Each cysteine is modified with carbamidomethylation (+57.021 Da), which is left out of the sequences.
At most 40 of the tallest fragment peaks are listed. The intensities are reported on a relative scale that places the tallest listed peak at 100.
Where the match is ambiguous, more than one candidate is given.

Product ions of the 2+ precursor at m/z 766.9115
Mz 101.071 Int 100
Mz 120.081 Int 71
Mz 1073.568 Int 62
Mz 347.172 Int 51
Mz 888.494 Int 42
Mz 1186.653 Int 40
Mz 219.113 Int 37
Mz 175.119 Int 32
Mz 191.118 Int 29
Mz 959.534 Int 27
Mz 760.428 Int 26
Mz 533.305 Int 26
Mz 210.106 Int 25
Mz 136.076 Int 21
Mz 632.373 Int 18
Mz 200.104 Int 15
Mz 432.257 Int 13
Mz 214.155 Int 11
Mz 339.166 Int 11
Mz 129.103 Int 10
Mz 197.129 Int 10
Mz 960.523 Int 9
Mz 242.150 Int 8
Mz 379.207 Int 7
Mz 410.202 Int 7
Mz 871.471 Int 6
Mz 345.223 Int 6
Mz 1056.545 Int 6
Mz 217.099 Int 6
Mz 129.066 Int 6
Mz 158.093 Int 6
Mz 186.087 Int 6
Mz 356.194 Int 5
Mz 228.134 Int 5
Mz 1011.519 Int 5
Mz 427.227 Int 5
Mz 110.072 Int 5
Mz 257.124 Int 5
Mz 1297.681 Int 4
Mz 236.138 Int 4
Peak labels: 175.12 (y1), 345.22 (y3), 432.26 (y4), 533.31 (y5), 632.37 (y6), 760.43 (y7), 888.49 (y8), 959.53 (y9), 1073.57 (y10), 1186.65 (y11), 219.11 (b2), 347.17 (b3), 158.09 (y1-NH3), 871.47 (y8-NH3), 1056.55 (y10-NH3), 1297.68 (y12-NH3), 191.12 (a2), 186.09 (NA internal), 200.10 (AQ internal), 214.16 (QL-CO internal), 228.13 (LN internal), 242.15 (QL internal), 257.12 (QQ internal), 356.19 (QLN internal), 427.23 (AQLN internal), 101.07 (Imm-Q), 120.08 (Imm-F)
Proposed peptide: FAQLNAQQVTSAVR
How sure: near certain
Other contenders: none close
Formula: C66H109N21O21
Calculated monoisotopic mass: 1531.8107 Da
Error: -1.5 ppm
Cleavages seen: 11 of 13
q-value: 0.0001
Organism: Cupriavidus necator
Residues whose order the peaks leave open: F1-A2, A12-V13

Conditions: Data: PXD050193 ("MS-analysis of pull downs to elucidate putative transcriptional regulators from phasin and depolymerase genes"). Organism: Cupriavidus necator H16. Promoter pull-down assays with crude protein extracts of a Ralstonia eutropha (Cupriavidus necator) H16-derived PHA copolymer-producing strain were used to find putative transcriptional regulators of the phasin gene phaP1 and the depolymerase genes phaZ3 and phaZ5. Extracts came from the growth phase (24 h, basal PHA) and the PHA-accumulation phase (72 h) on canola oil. The sample: strain: Re2058/pCB113 (derived from H16); material: promoter pull-down eluate from crude protein extract; medium: mineral salts medium with canola oil and urea; treatment: promoter DNA pull-down. Proteins were digested with trypsin. Mass spectrometer: Q Exactive HF. Fragment peaks have been charge-reduced to 1+ wherever their charge could be determined.